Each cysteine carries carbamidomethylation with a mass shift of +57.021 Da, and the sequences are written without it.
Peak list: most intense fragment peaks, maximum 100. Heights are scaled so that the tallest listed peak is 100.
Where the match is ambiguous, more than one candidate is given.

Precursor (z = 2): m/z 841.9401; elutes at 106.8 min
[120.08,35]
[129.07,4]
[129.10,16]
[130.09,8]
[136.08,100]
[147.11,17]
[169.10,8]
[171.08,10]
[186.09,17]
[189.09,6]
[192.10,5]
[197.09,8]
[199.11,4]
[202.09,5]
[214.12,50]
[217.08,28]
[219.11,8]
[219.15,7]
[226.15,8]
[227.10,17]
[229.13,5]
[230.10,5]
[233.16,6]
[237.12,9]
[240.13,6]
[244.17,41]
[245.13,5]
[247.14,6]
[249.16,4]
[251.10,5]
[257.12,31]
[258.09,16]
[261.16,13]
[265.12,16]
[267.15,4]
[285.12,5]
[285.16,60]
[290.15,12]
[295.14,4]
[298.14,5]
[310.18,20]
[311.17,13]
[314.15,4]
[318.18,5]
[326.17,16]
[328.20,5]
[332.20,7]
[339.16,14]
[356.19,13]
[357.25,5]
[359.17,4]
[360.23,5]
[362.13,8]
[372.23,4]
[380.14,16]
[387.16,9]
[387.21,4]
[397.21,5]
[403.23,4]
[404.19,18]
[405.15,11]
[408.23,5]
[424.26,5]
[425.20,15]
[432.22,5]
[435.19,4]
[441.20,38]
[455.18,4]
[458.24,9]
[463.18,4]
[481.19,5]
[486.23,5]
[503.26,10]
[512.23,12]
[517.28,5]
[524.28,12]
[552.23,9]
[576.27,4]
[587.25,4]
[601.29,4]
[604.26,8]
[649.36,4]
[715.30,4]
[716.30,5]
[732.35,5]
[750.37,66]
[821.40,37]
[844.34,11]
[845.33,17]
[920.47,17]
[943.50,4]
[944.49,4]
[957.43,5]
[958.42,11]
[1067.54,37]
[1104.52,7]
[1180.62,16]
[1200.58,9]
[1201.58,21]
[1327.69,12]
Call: VNAAFIFVAPEVDYK (confident, 99%)
Mods: none | Molecular formula: C81H119N17O22 | Calculated monoisotopic mass: 1681.8716 Da | Precursor error: -3.5 ppm | Share of listed intensity explained: 64% | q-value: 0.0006 | Observed mass: 1681.866 Da | Order taken from the database: V1-N2, P10-V12
Annotated peaks: imm. F = 120.08 | y1-H2O = 129.10 | y1-NH3 = 130.09 | imm. Y = 136.08 | y1 = 147.11 | internal AP = 169.10 | internal NA = 186.09 | b2-NH3 = 197.09 | internal PE-CO = 199.11 | b2 = 214.12 | internal AF = 219.11 | internal FV-CO = 219.15 | internal PE = 227.10 | internal FI-CO = 233.16 | internal FV = 247.14 | internal NAA = 257.12 | internal FI = 261.16 | b3-H2O = 267.15 | b3 = 285.16 | internal AAF = 290.15 | internal APE = 298.14 | y2 = 310.18 | internal FVA = 318.18 | internal PEV = 326.17 | a4 = 328.20 | internal AFI = 332.20 | b4-NH3 = 339.16 | b4 = 356.19 | internal IFV = 360.23 | internal VAPE = 397.21 | internal AAFI = 403.23 | internal NAAF = 404.19 | internal FIF = 408.23 | y3 = 425.20 | internal PEVD = 441.20 | b5-NH3 = 486.23 | b5 = 503.26 | internal PEVDY = 604.26 | y6-H2O = 732.35 | y6 = 750.37 | y7 = 821.40 | y8 = 920.47 | y9 = 1067.54 | y10 = 1180.62 | y11 = 1327.69

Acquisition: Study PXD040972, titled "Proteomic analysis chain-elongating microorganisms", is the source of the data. The sample: organism: Clostridium kluyveri-dominated enrichment culture; material: cell pellet; medium: mineral medium. Proteins were digested with trypsin. How were the spectra acquired? On Q Exactive, using HCD.